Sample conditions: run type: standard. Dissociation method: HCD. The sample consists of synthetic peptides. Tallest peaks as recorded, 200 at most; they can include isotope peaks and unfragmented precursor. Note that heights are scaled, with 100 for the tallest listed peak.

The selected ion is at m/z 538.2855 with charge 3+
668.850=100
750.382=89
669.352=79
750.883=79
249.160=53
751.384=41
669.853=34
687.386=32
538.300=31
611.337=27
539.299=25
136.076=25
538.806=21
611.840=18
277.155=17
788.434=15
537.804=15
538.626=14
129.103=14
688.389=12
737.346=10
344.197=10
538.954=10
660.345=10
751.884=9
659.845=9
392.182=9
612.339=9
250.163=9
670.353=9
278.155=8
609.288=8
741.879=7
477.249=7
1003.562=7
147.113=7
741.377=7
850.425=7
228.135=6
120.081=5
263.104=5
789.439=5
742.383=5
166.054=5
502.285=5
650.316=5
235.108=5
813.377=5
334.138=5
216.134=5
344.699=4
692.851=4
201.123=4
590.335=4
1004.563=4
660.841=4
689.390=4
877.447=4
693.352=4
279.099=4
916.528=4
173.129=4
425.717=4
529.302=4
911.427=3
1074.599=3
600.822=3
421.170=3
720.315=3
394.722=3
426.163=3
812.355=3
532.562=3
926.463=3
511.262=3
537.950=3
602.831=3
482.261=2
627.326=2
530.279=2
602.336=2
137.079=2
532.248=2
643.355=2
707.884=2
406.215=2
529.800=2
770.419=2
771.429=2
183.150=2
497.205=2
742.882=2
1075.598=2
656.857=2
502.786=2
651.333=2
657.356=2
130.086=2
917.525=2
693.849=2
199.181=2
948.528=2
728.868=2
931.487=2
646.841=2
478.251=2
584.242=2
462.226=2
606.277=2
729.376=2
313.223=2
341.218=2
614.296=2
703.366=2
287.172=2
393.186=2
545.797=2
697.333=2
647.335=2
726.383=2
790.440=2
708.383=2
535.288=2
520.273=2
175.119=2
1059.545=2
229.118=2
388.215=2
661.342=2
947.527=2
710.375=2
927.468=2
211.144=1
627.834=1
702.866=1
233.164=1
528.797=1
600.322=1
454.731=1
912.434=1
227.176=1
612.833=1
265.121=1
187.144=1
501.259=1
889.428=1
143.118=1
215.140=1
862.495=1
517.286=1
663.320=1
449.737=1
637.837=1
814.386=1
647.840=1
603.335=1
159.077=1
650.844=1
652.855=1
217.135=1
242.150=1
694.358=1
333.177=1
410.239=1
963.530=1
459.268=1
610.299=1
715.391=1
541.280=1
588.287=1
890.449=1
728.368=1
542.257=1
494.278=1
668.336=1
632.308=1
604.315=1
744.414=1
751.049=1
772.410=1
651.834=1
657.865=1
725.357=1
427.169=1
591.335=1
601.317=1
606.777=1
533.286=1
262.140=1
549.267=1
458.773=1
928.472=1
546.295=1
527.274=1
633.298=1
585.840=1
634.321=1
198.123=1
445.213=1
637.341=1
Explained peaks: 120.081 (Imm-F); 129.103 (y1-H2O+); 130.086 (y1-NH3+); 136.076 (Imm-Y); 137.079 (Imm-Y isotope); 147.113 (y1+); 159.077 (internal AS); 183.150 (internal PL-CO); 198.123 (internal SK-H2O); 211.144 (internal PL); 216.134 (internal SK); 235.108 (internal DF-CO); 249.160 (a2+); 250.163 (a2+ isotope); 263.104 (internal DF); 277.155 (b2+); 278.155 (y2+); 279.099 (internal YD); 287.172 (internal ASK); 334.138 (internal DFA); 344.197 (y6++); 344.699 (y6++ isotope); 392.182 (b3+); 393.186 (b3+ isotope); 394.722 (y7++); 406.215 (y3+); 410.239 (internal PLAQ); 421.170 (internal DFAS); 426.163 (internal YDF); 427.169 (internal YDF isotope); 454.731 (b8-H2O++); 458.773 (y8++); 477.249 (y4+); 478.251 (y4+ isotope); 497.205 (internal YDFA); 502.285 (y9++); 502.786 (y9++ isotope); 528.797 (y10-H2O++); 541.280 (internal PLAQM); 590.335 (y5+); 591.335 (y5+ isotope); 602.336 (y11-H2O++); 611.337 (y11++); 611.840 (y11++ isotope); 612.339 (y11++ 2nd isotope); 668.850 (y12++); 669.352 (y12++ isotope); 669.853 (y12++ 2nd isotope); 670.353 (y12++ 3rd isotope); 687.386 (y6+); 688.389 (y6+ isotope); 689.390 (y6+ 2nd isotope); 725.357 (b13-NH3++); 741.377 (y13-H2O++); 741.879 (y13-H2O++ isotope); 742.383 (y13-H2O++ 2nd isotope); 742.882 (y13-H2O++ 3rd isotope); 750.382 (y13++); 750.883 (y13++ isotope); 751.384 (y13++ 2nd isotope); 751.884 (y13++ 3rd isotope); 770.419 (y7-H2O+); 771.429 (y7-H2O+ isotope); 788.434 (y7+); 789.439 (y7+ isotope); 790.440 (y7+ 2nd isotope); 916.528 (y8+); 917.525 (y8+ isotope); 926.463 (b8+); 927.468 (b8+ isotope); 928.472 (b8+ 2nd isotope); 1003.562 (y9+); 1004.563 (y9+ isotope); 1074.599 (y10+); 1075.598 (y10+ isotope)
Possible identities:
  IYDFASKTPLAQMK (confidence 99%)
Modified residues: none; Molecular formula: C74H117N17O21S; Precursor error: +1.0 ppm; Measured neutral mass: 1611.835 Da